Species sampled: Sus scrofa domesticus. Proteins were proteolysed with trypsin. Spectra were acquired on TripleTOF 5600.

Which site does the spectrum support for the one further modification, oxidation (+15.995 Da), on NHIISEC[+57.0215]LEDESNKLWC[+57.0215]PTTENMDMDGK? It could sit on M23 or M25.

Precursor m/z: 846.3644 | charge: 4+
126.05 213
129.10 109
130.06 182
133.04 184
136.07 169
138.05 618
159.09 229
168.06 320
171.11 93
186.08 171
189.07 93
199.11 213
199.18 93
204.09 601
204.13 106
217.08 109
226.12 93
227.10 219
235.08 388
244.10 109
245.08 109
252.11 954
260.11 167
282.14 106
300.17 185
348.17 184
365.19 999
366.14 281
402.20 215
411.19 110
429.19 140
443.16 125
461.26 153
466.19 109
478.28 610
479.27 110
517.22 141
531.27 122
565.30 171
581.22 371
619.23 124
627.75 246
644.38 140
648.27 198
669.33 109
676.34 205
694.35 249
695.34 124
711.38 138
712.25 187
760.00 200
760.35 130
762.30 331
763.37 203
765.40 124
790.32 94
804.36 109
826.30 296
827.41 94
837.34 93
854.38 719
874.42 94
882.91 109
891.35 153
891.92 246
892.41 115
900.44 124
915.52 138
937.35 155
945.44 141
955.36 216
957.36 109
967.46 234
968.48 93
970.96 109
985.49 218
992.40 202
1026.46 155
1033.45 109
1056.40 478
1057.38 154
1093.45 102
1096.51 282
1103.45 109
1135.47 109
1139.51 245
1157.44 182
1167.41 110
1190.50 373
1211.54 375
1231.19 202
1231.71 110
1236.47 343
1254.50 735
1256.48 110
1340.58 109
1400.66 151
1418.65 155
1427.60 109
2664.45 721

Take y4 at 466.19 and y5 at 581.22: this evidence fits M25 and not M23. With the modification at M25, the peptide reads NHIISEC[+57.0215]LEDESNKLWC[+57.0215]PTTENMDM[+15.9949]DGK.

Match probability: 0.99
Labelled peaks: 129.10 y1-H2O, 133.04 imm C(cam), 159.09 imm W, 171.11 int PT-CO, 199.11 int PT, 204.13 y2, 235.08 b2-NH3, 245.08 int ED, 252.11 b2, 348.17 b3-NH3, 365.19 b3, 429.19 int PTTE, 466.19 y4, 478.28 b4, 517.22 y5-CH4SO, 565.30 b5, 581.22 y5, 619.23 y11-NH3²⁺, 627.75 y11²⁺, 676.34 b6-H2O, 694.35 b6, 712.25 y6, 762.30 y7-CH4SO, 826.30 y7, 837.34 b7-NH3, 854.38 b7, 882.91 b15-H2O²⁺, 891.35 y8-CH4SO, 891.92 b15²⁺, 937.35 y8-H2O, 955.36 y8, 967.46 b8, 992.40 y9-CH4SO, 1056.40 y9, 1093.45 y10-CH4SO, 1096.51 b9, 1135.47 y19-NH3²⁺, 1157.44 y10, 1190.50 y11-CH4SO, 1211.54 b10, 1236.47 y11-H2O, 1254.50 y11, 1340.58 b11, 1427.60 b12